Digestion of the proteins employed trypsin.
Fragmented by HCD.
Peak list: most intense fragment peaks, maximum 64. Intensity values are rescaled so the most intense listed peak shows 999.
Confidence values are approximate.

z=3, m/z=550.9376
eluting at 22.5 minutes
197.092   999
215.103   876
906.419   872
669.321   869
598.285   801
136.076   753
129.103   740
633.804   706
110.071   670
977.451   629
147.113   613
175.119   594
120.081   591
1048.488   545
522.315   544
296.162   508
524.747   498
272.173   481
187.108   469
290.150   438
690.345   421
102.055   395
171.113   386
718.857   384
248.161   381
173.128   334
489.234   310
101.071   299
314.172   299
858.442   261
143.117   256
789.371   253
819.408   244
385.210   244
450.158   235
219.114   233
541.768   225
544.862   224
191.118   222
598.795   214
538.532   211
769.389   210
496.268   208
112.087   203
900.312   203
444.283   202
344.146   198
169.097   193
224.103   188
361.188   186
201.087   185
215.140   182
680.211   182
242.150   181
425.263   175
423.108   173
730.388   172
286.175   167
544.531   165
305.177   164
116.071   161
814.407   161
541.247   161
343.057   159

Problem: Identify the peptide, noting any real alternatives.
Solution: {"[Acetyl]-ATVAAFAASEGHSHPR": "99%"}

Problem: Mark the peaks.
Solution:
ion	m/z
b2-18	197.092
b2	215.103
y8	906.419
y13^2	669.321
y11^2	598.285
y12^2	633.804
imm H	110.071
y9	977.451
y1	175.119
imm F	120.081
y10	1048.488
b3-18	296.162
y10^2	524.747
y2	272.173
a2	187.108
AAF internal	290.150
y6	690.345
imm E	102.055
VA internal	171.113
y14^2	718.857
y9^2	489.234
b3	314.172
VA-28 internal	143.117
b4	385.210
AF internal	219.114
AF-28 internal	191.118
y15^2	769.389
y4	496.268
imm R-17	112.087
AAFA internal	361.188
VAA internal	242.150
a3	286.175
b9-18	814.407

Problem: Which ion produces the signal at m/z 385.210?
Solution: mz=385.210; ion=b4; description=the first 4 residues (ATVA), charge 1+